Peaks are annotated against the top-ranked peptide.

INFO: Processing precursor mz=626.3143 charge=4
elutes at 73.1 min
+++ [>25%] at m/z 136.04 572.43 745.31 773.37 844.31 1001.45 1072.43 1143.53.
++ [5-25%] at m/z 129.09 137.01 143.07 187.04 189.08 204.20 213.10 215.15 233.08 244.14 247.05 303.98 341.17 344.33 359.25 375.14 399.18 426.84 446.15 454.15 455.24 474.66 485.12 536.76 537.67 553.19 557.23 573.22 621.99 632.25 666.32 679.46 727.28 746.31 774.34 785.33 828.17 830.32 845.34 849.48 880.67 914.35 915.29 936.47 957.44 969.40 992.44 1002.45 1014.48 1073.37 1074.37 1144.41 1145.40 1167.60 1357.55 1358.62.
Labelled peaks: b2 or y1-H2O 129.09, immonium Y 136.04, y2-NH3 187.04, y2 204.20, y9++ 536.76, y10++ 572.43, b6 632.25, y12++ 679.46, b7-H2O 727.28, b7 745.31, b7 iso1 746.31, y14++ 773.37, y6 785.33, y15++ 830.32, b8 844.31, b8 iso1 845.34, y7 914.35, y7 iso1 915.29, y17++ 936.47, b9 957.44, y8 1001.45, y8 iso1 1002.45, b10 or b19++ 1014.48, y9 1072.43, y9 iso1 1073.37, y10 1143.53, y10 iso1 1144.41, y12 1357.55
First choice: AGYPDKIVIGMDVAASEFYRDGK, 0.99
Elemental formula: C112H172N28O35S
Precursor error: +0.8 ppm
Intensity explained: 60%
Bond coverage: 11 of 22
Neutral mass: 2501.228 Da

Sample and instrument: The sample was prepared from Xenopus laevis. Cleavage enzyme: trypsin. The peptide ions were fragmented by HCD; the mass spectrometer was Orbitrap Fusion. Low-resolution MS/MS; allow 0.5 m/z on fragment masses.